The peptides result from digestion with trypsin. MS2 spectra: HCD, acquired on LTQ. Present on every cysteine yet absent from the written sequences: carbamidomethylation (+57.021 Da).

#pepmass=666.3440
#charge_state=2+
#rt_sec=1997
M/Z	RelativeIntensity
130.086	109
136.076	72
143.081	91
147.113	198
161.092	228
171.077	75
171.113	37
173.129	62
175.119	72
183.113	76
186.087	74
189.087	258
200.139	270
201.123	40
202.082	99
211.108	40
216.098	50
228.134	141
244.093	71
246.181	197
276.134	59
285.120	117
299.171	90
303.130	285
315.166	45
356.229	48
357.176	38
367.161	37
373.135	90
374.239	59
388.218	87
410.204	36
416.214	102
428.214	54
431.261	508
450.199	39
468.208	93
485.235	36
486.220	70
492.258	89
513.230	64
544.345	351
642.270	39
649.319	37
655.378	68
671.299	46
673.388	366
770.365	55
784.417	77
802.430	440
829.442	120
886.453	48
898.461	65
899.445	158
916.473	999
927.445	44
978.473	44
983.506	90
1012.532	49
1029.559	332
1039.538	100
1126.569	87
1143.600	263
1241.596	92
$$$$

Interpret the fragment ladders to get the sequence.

The neutral mass calculated from the precursor m/z 666.3440 and charge 2+ is 1330.673 Da.

y ions read from the C-terminal end; the starting point is water plus a proton (19.018):
y1 147.113: +128.095 = K
y2 246.181: +99.068 = V
y3 374.239: +128.058 = Q
y4 431.261: +57.022 = G
y5 544.345: +113.084 = L/I
y6 673.388: +129.043 = E
y7 802.430: +129.042 = E
y8 916.473: +114.043 = N
y9 1029.559: +113.086 = L/I
y10 1143.600: +114.041 = N
Spacing between the final y ion and MH+: 188.08 = possibly G + M, or S + T

From the N-terminus, the b series, with one proton (1.007) as its origin:
b2 189.087: +188.080 = possibly G + M, or S + T
b3 303.130: +114.043 = N
b4 416.214: +113.084 = L/I

Combined: <gap 188.080>NLNEELGQVK. These steps give only the mass of each gap. I and L are not distinguished.

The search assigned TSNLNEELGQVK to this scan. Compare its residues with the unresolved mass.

TS weighs 188.080, for the gap of 188.080.
Its calculated mass is 1330.673 Da, and the precursor gives 1330.673.

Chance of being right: 0.99
Fragment matches: y1-NH3 at 130.086, y1 at 147.113, a2 at 161.092, b2-H2O at 171.077, internal LG at 171.113, internal GQ at 186.087, b2 at 189.087, internal NL-CO at 200.139, internal SN at 202.082, internal NE-CO at 216.098, internal NL at 228.134, internal NE at 244.093, y2 at 246.181, b3-H2O at 285.120, internal LGQ at 299.171, b3 at 303.130, internal SNL at 315.166, y3-H2O at 356.229, internal LNE at 357.176, internal NEE at 373.135, y3 at 374.239, a4 at 388.218, b4 at 416.214, internal ELGQ at 428.214, y4 at 431.261, internal LNEE at 486.220, b5-NH3 at 513.230, y5 at 544.345, b6-NH3 at 642.270, y6-H2O at 655.378, y6 at 673.388, y7-H2O at 784.417, y7 at 802.430, y8-H2O at 898.461, y8-NH3 at 899.445, y8 at 916.473, y9-NH3 at 1012.532, y9 at 1029.559, y10-NH3 at 1126.569, y10 at 1143.600